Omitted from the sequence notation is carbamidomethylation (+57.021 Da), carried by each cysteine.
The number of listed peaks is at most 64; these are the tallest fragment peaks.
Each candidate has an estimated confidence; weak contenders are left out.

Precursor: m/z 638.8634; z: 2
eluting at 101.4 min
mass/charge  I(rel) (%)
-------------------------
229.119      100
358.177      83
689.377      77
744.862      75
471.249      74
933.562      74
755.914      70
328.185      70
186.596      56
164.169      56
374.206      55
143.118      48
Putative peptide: VEVFLPPYLLS
Confidence in the match: likely, 80%
Peak labels: 689.377 (y6+), 229.119 (b2+), 328.185 (b3+), 358.177 (internal PPY), 374.206 (internal PYL)

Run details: Organism(s): Madurella mycetomatis. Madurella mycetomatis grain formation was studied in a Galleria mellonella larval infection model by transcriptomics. Mycelia grown 7 days in iron-deplete medium, ground in liquid nitrogen, SDS lysis, FASP tryptic digest; 250 ng peptides on Dionex RSLCnano with Q Exactive, 2 h 13 min gradient, Top15 DDA; Proteome Discoverer search. The sample: strain: MM55; material: mycelia; treatment: iron limitation; time: 7 days; medium: iron-deplete yeast nitrogen base with glucose and glutamine, pH 6.5; extract: SDS lysate, FASP tryptic digest. The peptides come from proteins digested with trypsin. Instrument: Q Exactive; fragmentation: HCD.